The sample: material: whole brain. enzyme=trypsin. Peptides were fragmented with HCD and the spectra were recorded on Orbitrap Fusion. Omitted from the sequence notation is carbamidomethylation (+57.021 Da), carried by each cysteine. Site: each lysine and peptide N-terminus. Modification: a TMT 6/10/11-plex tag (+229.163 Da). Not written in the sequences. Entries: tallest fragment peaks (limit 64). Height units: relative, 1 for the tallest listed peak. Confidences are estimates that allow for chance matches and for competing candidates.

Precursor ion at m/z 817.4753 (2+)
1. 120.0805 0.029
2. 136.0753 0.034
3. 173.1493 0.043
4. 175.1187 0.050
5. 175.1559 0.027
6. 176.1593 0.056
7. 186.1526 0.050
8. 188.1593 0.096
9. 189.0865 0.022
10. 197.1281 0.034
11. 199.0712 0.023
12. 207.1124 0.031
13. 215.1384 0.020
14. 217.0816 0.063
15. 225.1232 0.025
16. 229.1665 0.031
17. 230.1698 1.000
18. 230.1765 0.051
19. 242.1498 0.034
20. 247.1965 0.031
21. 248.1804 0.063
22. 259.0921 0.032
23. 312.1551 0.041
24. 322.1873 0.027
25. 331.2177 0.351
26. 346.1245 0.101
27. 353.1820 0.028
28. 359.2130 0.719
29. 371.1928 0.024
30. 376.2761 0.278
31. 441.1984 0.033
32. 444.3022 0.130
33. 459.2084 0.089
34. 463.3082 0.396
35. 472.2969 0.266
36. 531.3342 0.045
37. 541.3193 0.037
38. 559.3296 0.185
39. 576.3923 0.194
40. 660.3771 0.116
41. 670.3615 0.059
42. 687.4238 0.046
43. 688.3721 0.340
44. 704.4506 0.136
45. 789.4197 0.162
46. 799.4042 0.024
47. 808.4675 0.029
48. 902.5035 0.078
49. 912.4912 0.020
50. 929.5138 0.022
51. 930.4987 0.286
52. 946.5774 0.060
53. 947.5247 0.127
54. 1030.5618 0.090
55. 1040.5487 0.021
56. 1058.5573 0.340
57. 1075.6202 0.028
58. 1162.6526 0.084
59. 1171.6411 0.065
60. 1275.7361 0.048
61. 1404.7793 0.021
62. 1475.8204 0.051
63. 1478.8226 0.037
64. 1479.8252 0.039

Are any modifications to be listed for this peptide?
No reportable modification.

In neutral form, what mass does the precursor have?
1632.936 Da, the result of (m/z minus 1.00728) times 2.

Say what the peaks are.
189.0865 internal SE-CO | 199.0712 internal SE-H2O | 217.0816 internal SE | 230.1698 tag ion | 242.1498 internal LQ | 259.0921 internal EE | 331.2177 a1 | 346.1245 internal SEE | 353.1820 internal ELQ-H2O | 359.2130 b1 | 371.1928 internal ELQ | 376.2761 y1 | 444.3022 a2 | 459.2084 internal ISEE | 463.3082 y2 | 472.2969 b2 | 531.3342 a3 | 541.3193 b3-H2O | 559.3296 b3 | 576.3923 y3 | 660.3771 a4 | 670.3615 b4-H2O | 687.4238 y4-NH3 | 688.3721 b4 | 704.4506 y4 | 799.4042 b5-H2O | 808.4675 precursor-H2O²⁺ | 902.5035 a6 | 912.4912 b6-H2O | 930.4987 b6 | 946.5774 y6 | 1030.5618 a7 | 1040.5487 b7-H2O | 1058.5573 b7 | 1075.6202 y7 | 1162.6526 y8 | 1171.6411 b8 | 1275.7361 y9

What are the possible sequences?
EISEELQISK
Confidence in the match: near certain

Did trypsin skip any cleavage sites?
Zero missed sites.